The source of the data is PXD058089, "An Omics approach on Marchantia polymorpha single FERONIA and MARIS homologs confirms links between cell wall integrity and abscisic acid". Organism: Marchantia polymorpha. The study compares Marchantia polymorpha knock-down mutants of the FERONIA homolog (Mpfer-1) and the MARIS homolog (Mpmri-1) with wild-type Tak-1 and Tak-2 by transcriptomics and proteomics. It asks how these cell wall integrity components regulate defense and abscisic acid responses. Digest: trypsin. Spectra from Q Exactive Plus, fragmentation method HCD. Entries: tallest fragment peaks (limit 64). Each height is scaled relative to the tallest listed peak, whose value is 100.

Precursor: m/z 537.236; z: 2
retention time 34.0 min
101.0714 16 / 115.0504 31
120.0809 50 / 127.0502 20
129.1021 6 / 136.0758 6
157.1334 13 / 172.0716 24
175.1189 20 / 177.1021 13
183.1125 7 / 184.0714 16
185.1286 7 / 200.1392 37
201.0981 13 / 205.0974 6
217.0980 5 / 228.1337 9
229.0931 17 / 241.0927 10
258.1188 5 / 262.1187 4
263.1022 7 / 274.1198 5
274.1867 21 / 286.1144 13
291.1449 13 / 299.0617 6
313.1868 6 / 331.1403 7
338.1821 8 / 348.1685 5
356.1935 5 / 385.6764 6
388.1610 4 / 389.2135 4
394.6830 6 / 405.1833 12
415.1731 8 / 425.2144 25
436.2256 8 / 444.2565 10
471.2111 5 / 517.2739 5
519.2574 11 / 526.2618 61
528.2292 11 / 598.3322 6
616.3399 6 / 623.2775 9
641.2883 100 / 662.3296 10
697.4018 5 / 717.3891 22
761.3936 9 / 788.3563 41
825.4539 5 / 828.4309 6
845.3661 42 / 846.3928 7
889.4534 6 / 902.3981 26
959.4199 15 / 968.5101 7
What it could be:
1. GGGGGFDTSYR [99%]
Mods: none
Formula: C45H64N14O17
Calculated mass: 1072.4574 Da
Explained intensity: 57%
Bonds covered: 9 of 10
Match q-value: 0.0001
Protein: Uncharacterized protein (AXG93_517s1380, A0A176VJN6)
Protein's organism: Marchantia polymorpha
Observed mass: 1072.457 Da
Annotated peaks: 641.2883: y5+ | 526.2618: y4+ | 120.0809: Imm-F | 788.3563: y6+ | 115.0504: b2+ | 902.3981: y8+ | 425.2144: y3+ | 172.0716: b3+ | 175.1189: y1+ | 229.0931: b4+ | 959.4199: y9+ | 286.1144: b5+ | 201.0981: a4+ | 177.1021: int GF-CO | 528.2292: p-H2O++ | 623.2775: y5-H2O+ | 415.1731: b6-H2O+ | 338.1821: y2+ | 263.1022: int FD | 205.0974: int GF | 394.6830: y6++ | 385.6764: y6-H2O++ | 136.0758: Imm-Y | 471.2111: y9-H2O++ | 258.1188: a5+ | 262.1187: int GGF